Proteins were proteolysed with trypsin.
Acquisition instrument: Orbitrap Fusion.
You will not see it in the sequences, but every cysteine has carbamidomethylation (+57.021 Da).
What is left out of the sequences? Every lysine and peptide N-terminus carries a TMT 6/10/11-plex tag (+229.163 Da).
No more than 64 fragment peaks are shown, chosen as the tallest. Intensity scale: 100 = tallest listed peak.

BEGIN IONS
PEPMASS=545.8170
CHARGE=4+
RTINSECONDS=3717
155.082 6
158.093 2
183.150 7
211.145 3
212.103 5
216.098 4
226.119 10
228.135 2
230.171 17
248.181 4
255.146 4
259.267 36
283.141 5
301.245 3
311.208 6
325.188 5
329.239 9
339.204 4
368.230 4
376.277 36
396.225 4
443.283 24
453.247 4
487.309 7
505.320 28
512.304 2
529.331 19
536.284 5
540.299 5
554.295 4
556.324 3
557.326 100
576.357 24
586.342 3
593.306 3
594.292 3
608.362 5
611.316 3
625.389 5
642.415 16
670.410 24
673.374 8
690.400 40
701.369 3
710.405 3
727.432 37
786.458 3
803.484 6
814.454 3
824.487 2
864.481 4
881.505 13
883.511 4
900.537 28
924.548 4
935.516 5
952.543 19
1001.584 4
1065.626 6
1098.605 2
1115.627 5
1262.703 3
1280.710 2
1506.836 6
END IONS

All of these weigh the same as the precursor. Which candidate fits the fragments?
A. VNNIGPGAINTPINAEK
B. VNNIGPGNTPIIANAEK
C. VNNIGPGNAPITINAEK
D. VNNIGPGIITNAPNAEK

A
Matches among the b and y ions: 18 for A, 11 for B, 12 for C and 11 for D.

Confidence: almost certain
Peaks accounted for:
376.277,y1
505.320,y2
576.357,y3
690.400,y4
803.484,y5
900.537,y6
1001.584,y7
1115.627,y8
329.239,b1
443.283,b2
557.326,b3
670.410,b4
727.432,b5
824.487,b6
881.505,b7
952.543,b8
1065.626,b9
1280.710,b11
487.309,y2-H2O
673.374,y4-NH3
786.458,y5-NH3
883.511,y6-NH3
1098.605,y8-NH3
540.299,b3-NH3
710.405,b5-NH3
864.481,b7-NH3
935.516,b8-NH3
1262.703,b11-H2O
301.245,a1
529.331,a3
642.415,a4
924.548,a8
155.082,GP internal
183.150,PI-CO internal
211.145,PI internal
212.103,GPG internal
216.098,NT internal
226.119,PGA internal
228.135,NI internal
283.141,GPGA internal
325.188,PIN internal
339.204,PGAI internal
396.225,PINA internal
453.247,PGAIN internal
554.295,PGAINT internal
230.171,tag ion